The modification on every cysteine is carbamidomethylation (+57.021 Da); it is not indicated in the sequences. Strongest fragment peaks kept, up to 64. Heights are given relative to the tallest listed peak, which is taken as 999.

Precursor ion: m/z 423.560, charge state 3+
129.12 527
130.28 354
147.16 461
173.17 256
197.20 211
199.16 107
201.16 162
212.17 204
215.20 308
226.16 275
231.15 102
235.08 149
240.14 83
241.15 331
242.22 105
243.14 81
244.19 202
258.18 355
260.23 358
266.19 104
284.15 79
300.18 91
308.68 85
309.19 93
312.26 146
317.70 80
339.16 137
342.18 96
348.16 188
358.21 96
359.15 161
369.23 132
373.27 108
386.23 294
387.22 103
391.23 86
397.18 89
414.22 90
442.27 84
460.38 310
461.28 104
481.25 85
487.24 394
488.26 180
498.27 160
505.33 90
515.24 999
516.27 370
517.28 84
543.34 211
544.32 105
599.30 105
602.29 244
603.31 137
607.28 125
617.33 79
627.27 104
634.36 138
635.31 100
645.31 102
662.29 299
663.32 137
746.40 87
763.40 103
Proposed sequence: TRQEFM[Oxidation]SLIK
Conf.: 99%
Calculated mass: 1267.6595 Da
Bond coverage: 8 of 9
Source protein: GTP cyclohydrolase 1 (folE, Q10VY5)
Residues: 197-206
Taxon: Trichodesmium erythraeum
Annotated peaks: 515.24: b4 | 129.12: y1-H2O | 147.16: y1 | 487.24: a4 | 516.27: b4 isotope | 260.23: y2 | 258.18: b2 | 241.15: b2-NH3 | 460.38: y4 | 662.29: b5 | 386.23: b3 | 498.27: b4-NH3 | 663.32: b5 isotope | 607.28: y5 | 373.27: y3 | 461.28: y4 isotope | 387.22: b3 isotope | 358.21: a3 | 505.33: b8++ | 442.27: y7++ or y4-H2O | 240.14: b2-H2O

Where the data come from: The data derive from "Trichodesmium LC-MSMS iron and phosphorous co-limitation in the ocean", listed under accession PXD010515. The sample was prepared from Trichodesmium erythraeum IMS101. The protease used was trypsin. MS used: Orbitrap Fusion. The fragment scans are low resolution (about ±0.5 m/z).